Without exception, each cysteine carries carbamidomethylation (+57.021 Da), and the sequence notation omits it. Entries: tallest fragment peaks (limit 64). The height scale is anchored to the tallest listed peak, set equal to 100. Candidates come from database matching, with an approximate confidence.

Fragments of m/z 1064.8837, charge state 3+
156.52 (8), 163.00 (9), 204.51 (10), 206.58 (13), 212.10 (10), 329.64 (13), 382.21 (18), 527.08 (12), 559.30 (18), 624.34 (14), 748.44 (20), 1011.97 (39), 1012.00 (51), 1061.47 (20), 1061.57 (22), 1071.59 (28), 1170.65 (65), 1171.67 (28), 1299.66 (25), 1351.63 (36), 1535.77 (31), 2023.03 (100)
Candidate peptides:
#1 IPVNATFQTVVPNIYAIGDCIHGPM(ox)LAHK (60%)
Measured neutral mass: 3191.629 Da
Fragment ions:
1351.63	y12
1535.77	y14 +AI
2023.03	y18
1012.00	y18^2
1071.59	b10
1170.65	b11 +V
212.10	internal-PN

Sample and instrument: Sample species: Drosophila melanogaster. Sample conditions: strain: S2 cells; material: nuclear extract; extract: immunoprecipitation eluate. The protease used was trypsin. The measurements were made on Orbitrap Fusion Lumos.